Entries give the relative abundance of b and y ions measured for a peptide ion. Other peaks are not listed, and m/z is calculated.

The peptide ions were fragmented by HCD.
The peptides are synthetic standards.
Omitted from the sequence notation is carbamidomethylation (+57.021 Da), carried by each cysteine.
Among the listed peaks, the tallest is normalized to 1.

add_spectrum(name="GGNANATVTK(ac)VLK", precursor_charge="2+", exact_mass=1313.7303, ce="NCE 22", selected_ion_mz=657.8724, peaks={830.535: (1.000, "y7"), 1015.615: (0.720, "y9"), 901.572: (0.550, "y8"), 300.130: (0.430, "b4"), 630.419: (0.400, "y5"), 729.487: (0.370, "y6"), 485.210: (0.270, "b6"), 229.093: (0.220, "b3"), 414.173: (0.160, "b5"), 260.197: (0.150, "y2"), 147.113: (0.140, "y1"), 1086.652: (0.130, "y10"), 529.371: (0.120, "y4"), 359.265: (0.100, "y3"), 600.851: (0.080, "y11(2+)"), 685.326: (0.080, "b8"), 1168.632: (0.080, "b12"), 586.258: (0.060, "b7"), 1055.548: (0.050, "b11"), 543.830: (0.030, "y10(2+)"), 786.374: (0.030, "b9"), 956.480: (0.030, "b10"), 508.311: (0.020, "y9(2+)"), 629.362: (0.020, "y12(2+)"), 115.050: (0.010, "b2")})

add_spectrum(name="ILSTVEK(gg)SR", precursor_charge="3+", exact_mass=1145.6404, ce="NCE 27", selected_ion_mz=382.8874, peaks={633.331: (1.000, "y4"), 504.289: (0.550, "y3"), 732.400: (0.540, "y5"), 262.151: (0.370, "y2"), 227.175: (0.330, "b2"), 366.704: (0.290, "y5(2+)"), 460.743: (0.180, "y7(2+)"), 833.448: (0.140, "y6"), 417.227: (0.130, "y6(2+)"), 920.480: (0.100, "y7"), 175.119: (0.080, "y1"), 517.285: (0.070, "y8(2+)"), 317.169: (0.040, "y4(2+)"), 314.207: (0.030, "b3"), 415.255: (0.030, "b4"), 252.648: (0.020, "y3(2+)")})

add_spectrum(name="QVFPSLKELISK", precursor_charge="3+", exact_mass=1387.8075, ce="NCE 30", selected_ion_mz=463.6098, peaks={507.813: (1.000, "y9(2+)"), 581.348: (0.370, "y10(2+)"), 234.145: (0.240, "y2"), 459.287: (0.190, "y8(2+)"), 589.356: (0.170, "y5"), 717.451: (0.170, "y6"), 147.113: (0.130, "y1"), 917.567: (0.120, "y8"), 460.313: (0.070, "y4"), 830.535: (0.070, "y7"), 347.229: (0.060, "y3"), 359.229: (0.060, "y6(2+)"), 1014.619: (0.050, "y9"), 228.134: (0.030, "b2"), 415.771: (0.030, "y7(2+)"), 621.858: (0.020, "b11(2+)")})

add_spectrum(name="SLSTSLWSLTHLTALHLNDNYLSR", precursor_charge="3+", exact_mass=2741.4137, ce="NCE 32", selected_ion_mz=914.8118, peaks={1077.558: (1.000, "y18(2+)"), 984.518: (0.835, "y17(2+)"), 201.123: (0.588, "b2"), 1131.554: (0.506, "y9"), 994.495: (0.494, "y8"), 881.411: (0.447, "y7"), 652.341: (0.412, "y5"), 884.460: (0.376, "y15(2+)"), 1416.723: (0.365, "y12"), 1271.656: (0.353, "y22(2+)"), 833.937: (0.341, "y14(2+)"), 1177.616: (0.318, "y20(2+)"), 1134.100: (0.306, "y19(2+)"), 566.281: (0.235, "y9(2+)"), 941.003: (0.235, "y16(2+)"), 1244.638: (0.224, "y10"), 1315.675: (0.200, "y11"), 288.155: (0.188, "b3"), 1529.807: (0.177, "y13"), 1228.140: (0.153, "y21(2+)"), 765.407: (0.118, "y13(2+)"), 975.515: (0.118, "b9"), 175.119: (0.106, "y1"), 767.368: (0.094, "y6"), 389.203: (0.082, "b4"), 658.341: (0.071, "y11(2+)"), 708.865: (0.071, "y12(2+)"), 775.398: (0.071, "b7"), 262.151: (0.059, "y2"), 375.235: (0.059, "y3"), 476.235: (0.059, "b5"), 1666.866: (0.059, "y14"), 441.209: (0.047, "y7(2+)"), 589.319: (0.047, "b6"), 538.298: (0.035, "y4"), 607.314: (0.035, "b11(2+)"), 622.823: (0.035, "y10(2+)"), 862.430: (0.035, "b8"), 1611.874: (0.035, "b15"), 1767.914: (0.035, "y15"), 874.970: (0.024, "b16(2+)"), 1427.753: (0.024, "b13"), 1498.790: (0.024, "b14"), 1326.705: (0.012, "b12")})

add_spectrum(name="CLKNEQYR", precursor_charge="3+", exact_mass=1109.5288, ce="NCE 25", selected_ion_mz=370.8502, peaks={338.182: (1.000, "y2"), 175.119: (0.910, "y1"), 466.241: (0.470, "y3"), 475.756: (0.350, "y7(2+)"), 419.214: (0.220, "y6(2+)"), 709.326: (0.170, "y5"), 595.283: (0.120, "y4"), 645.302: (0.120, "b5"), 516.260: (0.110, "b4"), 323.155: (0.090, "b5(2+)"), 274.122: (0.080, "b2")})

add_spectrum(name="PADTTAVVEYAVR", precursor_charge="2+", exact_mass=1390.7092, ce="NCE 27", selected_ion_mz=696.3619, peaks={906.504: (1.000, "y8"), 736.399: (0.950, "y6"), 835.467: (0.890, "y7"), 1223.627: (0.830, "y11"), 1007.552: (0.710, "y9"), 284.124: (0.610, "b3"), 1108.600: (0.420, "y10"), 1294.664: (0.420, "y12"), 637.330: (0.390, "y5"), 169.097: (0.380, "b2"), 557.257: (0.330, "b6"), 385.172: (0.320, "b4"), 656.325: (0.290, "b7"), 508.288: (0.220, "y4"), 486.219: (0.200, "b5"), 175.119: (0.100, "y1"), 755.393: (0.100, "b8"), 345.224: (0.080, "y3"), 884.436: (0.060, "b9"), 274.187: (0.050, "y2"), 1118.536: (0.030, "b11"), 1217.605: (0.020, "b12")})

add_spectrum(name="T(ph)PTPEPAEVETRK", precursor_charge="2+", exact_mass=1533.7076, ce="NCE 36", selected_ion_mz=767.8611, peaks={929.505: (1.000, "y8"), 1155.600: (0.670, "y10"), 465.256: (0.330, "y8(2+)"), 1058.548: (0.180, "y9"), 404.262: (0.160, "y3"), 578.304: (0.150, "y10(2+)"), 279.074: (0.140, "b2"), 632.373: (0.120, "y5"), 761.415: (0.100, "y6"), 533.304: (0.070, "y4"), 832.452: (0.060, "y7"), 628.828: (0.040, "y11(2+)"), 1256.648: (0.040, "y11"), 147.113: (0.020, "y1"), 380.122: (0.020, "b3"), 416.730: (0.020, "y7(2+)"), 677.354: (0.020, "y12(2+)"), 1353.701: (0.010, "y12")})

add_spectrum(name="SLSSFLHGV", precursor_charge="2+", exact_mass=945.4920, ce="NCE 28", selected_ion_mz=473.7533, peaks={746.383: (1.000, "y7"), 201.123: (0.440, "b2"), 312.167: (0.430, "y3"), 659.351: (0.170, "y6"), 425.251: (0.100, "y4"), 288.155: (0.050, "b3"), 175.108: (0.020, "y2"), 373.695: (0.010, "y7(2+)"), 859.467: (0.010, "y8")})

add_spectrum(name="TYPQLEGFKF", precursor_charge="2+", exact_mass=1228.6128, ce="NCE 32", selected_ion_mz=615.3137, peaks={965.509: (1.000, "y8"), 483.258: (0.720, "y8(2+)"), 740.398: (0.290, "y6"), 265.118: (0.180, "b2"), 294.181: (0.170, "y2"), 627.314: (0.160, "y5"), 868.456: (0.140, "y7"), 498.271: (0.120, "y4"), 166.086: (0.090, "y1"), 441.250: (0.040, "y3")})

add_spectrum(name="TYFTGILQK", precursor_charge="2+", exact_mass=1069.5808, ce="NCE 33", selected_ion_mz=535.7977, peaks={806.477: (1.000, "y7"), 659.409: (0.420, "y6"), 265.118: (0.380, "b2"), 558.361: (0.280, "y5"), 147.113: (0.240, "y1"), 388.255: (0.240, "y3"), 275.171: (0.210, "y2"), 969.540: (0.050, "y8"), 501.340: (0.040, "y4")})